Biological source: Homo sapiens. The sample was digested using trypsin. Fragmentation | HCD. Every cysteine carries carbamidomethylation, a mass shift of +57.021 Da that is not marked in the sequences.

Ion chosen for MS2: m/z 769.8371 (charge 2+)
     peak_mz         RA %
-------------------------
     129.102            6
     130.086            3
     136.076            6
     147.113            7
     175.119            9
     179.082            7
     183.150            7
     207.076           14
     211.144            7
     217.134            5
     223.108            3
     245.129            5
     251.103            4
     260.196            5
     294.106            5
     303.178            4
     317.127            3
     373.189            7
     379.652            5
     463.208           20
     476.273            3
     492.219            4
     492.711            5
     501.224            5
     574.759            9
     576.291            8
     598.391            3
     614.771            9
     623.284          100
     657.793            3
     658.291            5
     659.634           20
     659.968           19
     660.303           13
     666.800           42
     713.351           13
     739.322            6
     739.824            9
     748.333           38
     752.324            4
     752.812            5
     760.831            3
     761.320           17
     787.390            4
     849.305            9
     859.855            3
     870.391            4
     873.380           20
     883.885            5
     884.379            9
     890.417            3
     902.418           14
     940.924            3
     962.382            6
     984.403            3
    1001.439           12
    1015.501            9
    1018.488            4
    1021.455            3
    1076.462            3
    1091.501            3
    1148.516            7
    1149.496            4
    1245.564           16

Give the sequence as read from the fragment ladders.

Precursor (2+) at m/z 769.8371: neutral mass 1537.660 Da.

From a start of water plus a proton (19.018), the y ions read from the C-terminal end:
y1 175.119: +156.101 = R
y2 303.178: +128.059 = Q
y3 463.208: +160.030 = C(+57.02)
y4 576.291: +113.083 = L/I
y5 713.351: +137.060 = H
y6 873.380: +160.029 = C(+57.02)
y7 1001.439: +128.059 = Q
y8 1148.516: +147.077 = F
y9 1245.564: +97.048 = P
Difference between MH+ and the last y ion: 293.10 = an unresolved gap

We read the b series from the N-terminus, starting from a proton (1.007):
b1 207.076: +206.069 = Y with the terminal +43.01
b2 294.106: +87.030 = S
b? 1076.462: +782.356 = an unresolved gap
From the final b ion to the full peptide (MH+, water subtracted): 444.19 = an unresolved gap

Peptide matched to the spectrum: (carb)-YSPFQCHICQR, computed mass 1537.655 Da. These steps cannot tell L from I.

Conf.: 99%
Peak labels: 623.28 (y9^2+) | 666.80 (y10^2+) | 873.38 (y6) | 463.21 (y3) | 761.32 (parent-NH3^2+) | 1245.56 (y9) | 207.08 (b1) | 713.35 (y5) | 1001.44 (y7) | 574.76 (y8^2+) | 175.12 (y1) | 614.77 (y9-NH3^2+) | 576.29 (y4) | 1148.52 (y8) | 373.19 (internal PFQ) | 179.08 (a1) | 136.08 (imm Y) | 658.29 (y10-NH3^2+) | 217.13 (internal PF-CO) | 294.11 (b2) | 501.22 (y7^2+) | 245.13 (internal PF) | 492.71 (y7-NH3^2+) | 303.18 (y2) | 760.83 (parent-H2O^2+) | 657.79 (y10-H2O^2+) | 1076.46 (b8)